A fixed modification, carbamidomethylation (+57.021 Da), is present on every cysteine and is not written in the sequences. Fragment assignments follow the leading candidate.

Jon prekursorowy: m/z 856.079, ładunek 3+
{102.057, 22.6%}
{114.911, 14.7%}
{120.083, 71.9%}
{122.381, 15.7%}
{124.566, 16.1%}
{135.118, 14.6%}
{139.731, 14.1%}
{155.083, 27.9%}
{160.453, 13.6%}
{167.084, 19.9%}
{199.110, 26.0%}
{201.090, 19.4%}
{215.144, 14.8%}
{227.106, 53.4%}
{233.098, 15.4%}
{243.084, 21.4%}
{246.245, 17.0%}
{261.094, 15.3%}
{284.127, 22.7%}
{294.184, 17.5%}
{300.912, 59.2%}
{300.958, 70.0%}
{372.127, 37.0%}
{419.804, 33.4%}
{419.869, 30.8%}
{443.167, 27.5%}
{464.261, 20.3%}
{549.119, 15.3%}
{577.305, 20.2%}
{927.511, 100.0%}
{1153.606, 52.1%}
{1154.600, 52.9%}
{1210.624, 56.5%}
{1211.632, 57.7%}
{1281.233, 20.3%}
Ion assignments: {"y_2 +FK": 294.184, "y_7": 927.511, "y_7²⁺": 464.261, "y_9 +PE": 1153.606, "y_9²⁺": 577.305, "y_10 +G": 1210.624, "b_2 +EM": 261.094, "b_2-H2O": 243.084, "b_3-H2O": 372.127, "b_4-H2O": 443.167, "a_1": 102.057, "a_2": 233.098, "internal-GP": 155.083, "internal-PE-CO": 199.110, "internal-EA": 201.090, "internal-PE": 227.106, "internal-GPE": 284.127, "immonium F": 120.083, "y_9 M+1": 1154.600, "y_10 M+1": 1211.632}
What it could be:
* EMEAEGFTSFNLGPEPEFFLFK 0.60
Precursor neutral mass: 2565.215 Da

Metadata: Sample details: material: bacterial cells; medium: meat simulation medium; time: exponential growth phase. The proteins had been digested by trypsin. MS instrument: Q Exactive HF-X | fragmentation: HCD.